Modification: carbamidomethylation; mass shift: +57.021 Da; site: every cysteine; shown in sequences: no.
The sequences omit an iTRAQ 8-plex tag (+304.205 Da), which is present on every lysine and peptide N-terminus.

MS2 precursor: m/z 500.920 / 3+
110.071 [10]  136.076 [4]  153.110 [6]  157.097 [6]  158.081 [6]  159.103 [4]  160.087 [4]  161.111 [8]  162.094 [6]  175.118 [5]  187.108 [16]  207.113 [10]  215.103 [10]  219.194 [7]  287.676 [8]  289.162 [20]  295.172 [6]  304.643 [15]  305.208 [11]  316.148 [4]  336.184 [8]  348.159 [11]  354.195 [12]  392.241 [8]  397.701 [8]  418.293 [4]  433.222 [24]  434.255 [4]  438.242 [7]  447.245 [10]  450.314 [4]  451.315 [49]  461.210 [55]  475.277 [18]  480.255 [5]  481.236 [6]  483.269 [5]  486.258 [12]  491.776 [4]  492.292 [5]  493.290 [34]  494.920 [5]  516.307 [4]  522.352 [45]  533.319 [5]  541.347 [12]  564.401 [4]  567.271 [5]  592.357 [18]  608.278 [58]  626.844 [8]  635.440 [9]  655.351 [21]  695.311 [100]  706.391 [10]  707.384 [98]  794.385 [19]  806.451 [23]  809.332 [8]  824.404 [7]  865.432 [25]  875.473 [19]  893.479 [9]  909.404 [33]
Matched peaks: y1 +R at 175.118; y2 +N at 289.162; y4 +GD at 461.210; y5 +F at 608.278; y5++ at 304.643; y6 +S at 695.311; y6++ at 348.159; y7 +V at 794.385; y7++ at 397.701; y8 +D at 909.404; b1 +S at 392.241; b2 +T at 493.290; b3 +V at 592.357; b4 +D at 707.384; b5 +V at 806.451; b6 +S at 893.479; b2-H2O at 475.277; b6-H2O at 875.473; p-H2O+++ at 494.920; internal-VS at 187.108; internal-VD at 215.103; internal-TVD at 316.148
Top candidate: STVDVSFGDNR - 99%
Modifications: only the fixed ones | Share of listed intensity explained: 58% | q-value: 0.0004 | Protein match: CSD domain-containing protein (PHATRDRAFT_47905, B7G5B5) | Protein positions: 157-167 | Precursor neutral mass: 1499.738 Da | Order not fixed by the main ion series: G8-D9

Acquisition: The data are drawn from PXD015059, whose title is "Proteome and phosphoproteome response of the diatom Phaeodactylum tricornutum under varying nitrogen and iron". The sample material stems from Phaeodactylum tricornutum. Trypsin digestion, iTRAQ 8-plex labelling, fractionation, IMAC phosphopeptide enrichment for phospho runs, LC-MS/MS on LTQ Orbitrap Velos or Velos Pro. Sample conditions: material: cells. Protease for the digest: trypsin. Spectra were acquired on LTQ Orbitrap Velos.